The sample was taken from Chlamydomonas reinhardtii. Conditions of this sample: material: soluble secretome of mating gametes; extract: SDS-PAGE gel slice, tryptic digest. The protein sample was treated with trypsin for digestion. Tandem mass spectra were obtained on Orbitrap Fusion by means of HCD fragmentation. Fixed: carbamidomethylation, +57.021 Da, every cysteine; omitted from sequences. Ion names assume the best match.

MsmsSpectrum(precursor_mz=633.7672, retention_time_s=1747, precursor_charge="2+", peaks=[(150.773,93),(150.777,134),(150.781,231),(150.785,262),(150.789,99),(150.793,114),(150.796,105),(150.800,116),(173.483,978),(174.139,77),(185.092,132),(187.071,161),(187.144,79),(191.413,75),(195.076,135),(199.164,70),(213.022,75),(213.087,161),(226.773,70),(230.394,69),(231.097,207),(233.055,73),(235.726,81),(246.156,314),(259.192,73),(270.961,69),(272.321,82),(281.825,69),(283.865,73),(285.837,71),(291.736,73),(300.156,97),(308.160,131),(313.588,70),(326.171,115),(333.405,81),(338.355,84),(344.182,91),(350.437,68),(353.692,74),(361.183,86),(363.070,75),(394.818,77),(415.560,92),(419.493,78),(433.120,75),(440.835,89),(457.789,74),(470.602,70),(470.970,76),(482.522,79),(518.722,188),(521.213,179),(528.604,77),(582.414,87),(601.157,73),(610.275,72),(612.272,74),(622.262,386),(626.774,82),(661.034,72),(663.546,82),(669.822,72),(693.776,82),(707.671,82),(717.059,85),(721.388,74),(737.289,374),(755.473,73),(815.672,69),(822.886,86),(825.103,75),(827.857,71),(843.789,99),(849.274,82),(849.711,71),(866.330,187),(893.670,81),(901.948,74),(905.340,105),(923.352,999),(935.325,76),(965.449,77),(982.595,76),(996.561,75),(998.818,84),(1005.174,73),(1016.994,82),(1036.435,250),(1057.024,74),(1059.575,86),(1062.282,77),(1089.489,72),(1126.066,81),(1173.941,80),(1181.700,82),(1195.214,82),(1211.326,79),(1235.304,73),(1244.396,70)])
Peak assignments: 246.156 [y2 +AR], 361.183 [y3 +D], 521.213 [y4 +C], 622.262 [y5 +T], 737.289 [y6 +D], 866.330 [y7 +E], 923.352 [y8 +G], 1036.435 [y9 +L], 518.722 [y9^2+], 231.097 [b2 +ET], 344.182 [b3 +L], 905.340 [y8-H2O], 213.087 [b2-H2O], 326.171 [b3-H2O], 300.156 [internal LGE]
Proposed sequence: ETLGEDTCDAR - 99%
PTMs: only the fixed ones
Formula: C48H79N15O23S
Monoisotopic mass: 1265.5194 Da
Bond coverage: 8 of 10
Source protein: Phosphoglycerate mutase (CHLRE_06g293150v5, A0A2K3DQE1)
Organism: Chlamydomonas reinhardtii
Precursor neutral mass: 1265.520 Da